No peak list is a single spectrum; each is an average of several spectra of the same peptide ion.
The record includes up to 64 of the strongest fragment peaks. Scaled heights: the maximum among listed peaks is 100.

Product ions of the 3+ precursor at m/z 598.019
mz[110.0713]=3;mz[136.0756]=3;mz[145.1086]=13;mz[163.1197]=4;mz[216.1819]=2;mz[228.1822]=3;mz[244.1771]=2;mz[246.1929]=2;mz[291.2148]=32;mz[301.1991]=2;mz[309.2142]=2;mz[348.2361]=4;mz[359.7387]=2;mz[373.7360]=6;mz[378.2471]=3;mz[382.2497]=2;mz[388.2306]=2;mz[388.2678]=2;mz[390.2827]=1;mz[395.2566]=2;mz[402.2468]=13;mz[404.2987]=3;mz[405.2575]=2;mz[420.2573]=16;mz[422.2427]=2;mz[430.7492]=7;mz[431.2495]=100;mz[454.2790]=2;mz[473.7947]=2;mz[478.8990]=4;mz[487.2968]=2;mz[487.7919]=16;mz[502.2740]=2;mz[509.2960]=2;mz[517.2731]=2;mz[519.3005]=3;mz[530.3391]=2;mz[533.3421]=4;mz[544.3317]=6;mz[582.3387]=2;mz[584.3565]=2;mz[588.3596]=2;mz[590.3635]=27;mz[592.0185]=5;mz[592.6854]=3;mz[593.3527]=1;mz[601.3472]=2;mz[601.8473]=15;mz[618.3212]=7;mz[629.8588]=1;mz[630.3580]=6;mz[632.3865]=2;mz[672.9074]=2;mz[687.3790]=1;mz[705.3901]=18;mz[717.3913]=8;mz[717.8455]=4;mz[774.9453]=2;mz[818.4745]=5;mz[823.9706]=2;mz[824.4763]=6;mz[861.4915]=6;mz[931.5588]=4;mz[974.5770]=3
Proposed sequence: (+144.10)-VTK(+144.10)EDIIDGIEK(+144.10)
Assignment confidence: near certain
Monoisotopic mass: 1791.0355 Da; Bond coverage: 10 of 11
Annotated peaks:
mz,ion
291.2148,y1
420.2573,y2
533.3421,y3
590.3635,y4
705.3901,y5
818.4745,y6
931.5588,y7
774.9453,y11++
244.1771,b1
309.2142,b3++
373.7360,b4++
861.4915,b5
431.2495,b5++
974.5770,b6
487.7919,b6++
544.3317,b7++
601.8473,b8++
630.3580,b9++
402.2468,y2-H2O
687.3790,y5-H2O
422.2427,b5-H2O++
216.1819,a1
592.0185,precursor-H2O+++
517.2731,int. K(+144.10)ED
618.3212,int. TK(+144.10)ED
145.1086,tag ion

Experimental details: Taxonomy: Plasmodium falciparum. Spectra were acquired by HCD fragmentation.